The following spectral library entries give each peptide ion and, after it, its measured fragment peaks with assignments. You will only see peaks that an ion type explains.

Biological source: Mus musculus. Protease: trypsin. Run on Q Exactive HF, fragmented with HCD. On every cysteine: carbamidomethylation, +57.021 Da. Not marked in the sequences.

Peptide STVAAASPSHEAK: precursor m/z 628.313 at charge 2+
129.102	24	y1-H2O
130.086	5	y1-NH3
143.081	30	int(AA)
143.117	10	int(VA-CO)
147.112	14	y1
161.092	22	a2
171.076	36	b2-H2O
171.112	23	int(VA)
189.086	42	b2
201.123	5	y2-NH3
218.149	5	y2
242.149	25	int(VAA)
256.127	4	int(ASP)
267.107	8	int(HE)
270.143	100	b3-H2O
288.155	39	b3
313.187	3	int(VAAA)
322.152	3	int(PSH)
329.182	4	y3-H2O
334.671	3	y6^2
341.178	12	b4-H2O
347.190	4	y3
359.193	20	b4
412.217	10	b5-H2O
430.228	4	b5
451.190	11	int(PSHE)
484.250	18	y4
484.742	4	y10^2
522.227	11	int(PSHEA)
571.282	5	y5
668.333	66	y6
737.356	3	y7-H2O
755.365	50	y7
808.398	4	y8-H2O
826.400	56	y8
879.425	4	y9-H2O
897.438	64	y9
968.475	72	y10
1067.546	12	y11
Conf.: confident

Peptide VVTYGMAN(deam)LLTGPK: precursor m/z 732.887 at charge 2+
129.102	21	y1-H2O
136.075	47	imm. Y
147.112	5	y1
171.149	100	a2
173.128	20	int(VT-CO)
183.111	4	int(VT-H2O)
187.070	19	int(AN(deam))
193.096	4	int(YG-CO)
199.143	83	b2
201.123	16	int(VT)
221.090	4	int(YG)
237.122	93	int(TY-CO)
244.164	13	y2
247.107	6	int(TY-H2O)
260.105	4	int(GMA)
265.118	22	int(TY)
282.179	30	b3-H2O
300.190	29	b3
301.187	28	y3
322.139	24	int(TYG)
402.236	59	y4
421.207	5	int(VTYG)
515.318	25	y5
628.400	47	y6
743.426	42	y7
814.465	53	y8
945.506	23	y9
1002.524	87	y10
1165.585	29	y11
1266.636	30	y12
Conf.: confident